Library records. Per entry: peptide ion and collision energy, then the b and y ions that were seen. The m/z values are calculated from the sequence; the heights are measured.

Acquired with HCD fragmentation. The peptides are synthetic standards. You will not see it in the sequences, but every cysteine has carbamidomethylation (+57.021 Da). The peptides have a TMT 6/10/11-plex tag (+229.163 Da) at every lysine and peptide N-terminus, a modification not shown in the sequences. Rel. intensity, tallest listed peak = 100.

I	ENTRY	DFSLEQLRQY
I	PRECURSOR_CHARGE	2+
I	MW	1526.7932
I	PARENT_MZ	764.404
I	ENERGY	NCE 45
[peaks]
345.197 Th / 100 <b1>
579.298 Th / 97 <b3>
821.424 Th / 52 <b5>
692.382 Th / 51 <b4>
492.266 Th / 40 <b2>
949.483 Th / 25 <b6>
1183.611 Th / 14 <y9>
707.383 Th / 13 <y5>
182.081 Th / 12 <y1>
466.241 Th / 9 <y3>
310.140 Th / 5 <y2>
609.838 Th / 5 <b8(2+)>
836.426 Th / 5 <y6>
1062.567 Th / 5 <b7>
1036.542 Th / 4 <y8>

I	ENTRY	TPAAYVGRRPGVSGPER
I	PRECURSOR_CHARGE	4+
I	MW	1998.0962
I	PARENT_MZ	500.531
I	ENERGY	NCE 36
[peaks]
570.345 Th / 100 <b4>
175.119 Th / 88 <y1>
609.002 Th / 85 <b16(3+)>
556.969 Th / 73 <y16(3+)>
499.308 Th / 56 <b3>
533.637 Th / 53 <b14(3+)>
331.218 Th / 44 <b1>
733.408 Th / 42 <b5>
545.268 Th / 40 <y5>
798.410 Th / 32 <y8>
458.236 Th / 20 <y4>
401.238 Th / 13 <b9(3+)>
834.950 Th / 13 <y16(2+)>
565.988 Th / 9 <b15(3+)>
584.321 Th / 9 <y11(2+)>
715.387 Th / 8 <y13(2+)>
399.709 Th / 7 <y8(2+)>
477.759 Th / 7 <y9(2+)>
514.630 Th / 7 <b13(3+)>
601.354 Th / 7 <b9(2+)>
644.336 Th / 7 <y6>
701.358 Th / 7 <y7>
422.906 Th / 6 <y12(3+)>
477.260 Th / 6 <y13(3+)>
633.855 Th / 6 <y12(2+)>
201.111 Th / 5 <y3(2+)>
273.138 Th / 4 <y5(2+)>
452.596 Th / 4 <b11(3+)>
750.905 Th / 4 <y14(2+)>
786.424 Th / 4 <y15(2+)>
229.622 Th / 2 <y4(2+)>
485.619 Th / 2 <b12(3+)>
523.303 Th / 2 <b8(2+)>
555.810 Th / 2 <y10(2+)>
304.162 Th / 1 <y2>
389.883 Th / 1 <y11(3+)>

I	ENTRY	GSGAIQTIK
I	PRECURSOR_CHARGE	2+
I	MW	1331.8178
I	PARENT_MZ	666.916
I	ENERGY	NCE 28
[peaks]
376.276 Th / 100 <y1>
615.366 Th / 40 <b5>
502.282 Th / 37 <b4>
718.466 Th / 37 <y4>
590.407 Th / 31 <y3>
743.425 Th / 27 <b6>
489.360 Th / 25 <y2>
844.473 Th / 22 <b7>
957.557 Th / 21 <b8>
287.192 Th / 17 <b1>
374.224 Th / 16 <b2>
831.550 Th / 14 <y5>
431.245 Th / 12 <b3>
959.609 Th / 10 <y7>
1046.641 Th / 5 <y8>
902.587 Th / 3 <y6>

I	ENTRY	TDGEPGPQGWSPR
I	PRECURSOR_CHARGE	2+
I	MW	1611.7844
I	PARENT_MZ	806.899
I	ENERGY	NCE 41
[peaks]
632.309 Th / 100 <b4>
981.490 Th / 92 <y9>
446.245 Th / 80 <b2>
1167.554 Th / 54 <y11>
786.383 Th / 42 <b6>
272.172 Th / 38 <y2>
503.266 Th / 30 <b3>
175.119 Th / 28 <y1>
331.218 Th / 22 <b1>
602.305 Th / 16 <y5>
359.204 Th / 14 <y3>
729.362 Th / 11 <b5>
827.416 Th / 11 <y7>
884.437 Th / 11 <y8>
1068.516 Th / 11 <b9>
1011.494 Th / 9 <b8>
545.283 Th / 8 <y4>
1282.581 Th / 6 <y12>
730.363 Th / 4 <y6>
1110.533 Th / 3 <y10>
1254.595 Th / 2 <b10>
414.212 Th / 1 <y7(2+)>
883.436 Th / 1 <b7>